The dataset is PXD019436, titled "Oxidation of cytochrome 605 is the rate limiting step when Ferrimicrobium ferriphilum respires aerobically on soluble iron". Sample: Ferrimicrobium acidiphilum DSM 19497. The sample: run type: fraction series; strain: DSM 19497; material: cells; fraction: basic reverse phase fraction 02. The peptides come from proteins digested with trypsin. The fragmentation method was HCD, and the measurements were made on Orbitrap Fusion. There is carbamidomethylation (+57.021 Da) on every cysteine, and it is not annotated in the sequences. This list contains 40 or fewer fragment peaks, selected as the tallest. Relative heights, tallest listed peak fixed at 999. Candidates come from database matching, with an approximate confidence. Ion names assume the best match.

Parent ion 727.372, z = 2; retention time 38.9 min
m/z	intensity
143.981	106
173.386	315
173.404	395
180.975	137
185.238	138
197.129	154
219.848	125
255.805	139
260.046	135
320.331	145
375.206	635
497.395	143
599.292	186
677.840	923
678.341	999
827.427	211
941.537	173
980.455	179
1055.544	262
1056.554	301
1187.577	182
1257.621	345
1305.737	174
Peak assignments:
| m/z | ion |
|---|---|
| 375.206 | y3 |
| 827.427 | y7 |
| 1055.544 | y9 |
| 1257.621 | y11 |
| 677.840 | y12^2 |
| 197.129 | b2 |
| 678.341 | y12^2 isotope |
| 1056.554 | y9 isotope |
Best match: VPAMDLAMHLPMK
Conf.: 90%
Chemical formula: C64H108N16O16S3
Intensity explained: 59%
Bonds covered: 5 of 12
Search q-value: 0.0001
Taxon: Ferrimicrobium acidiphilum
Precursor neutral mass: 1452.729 Da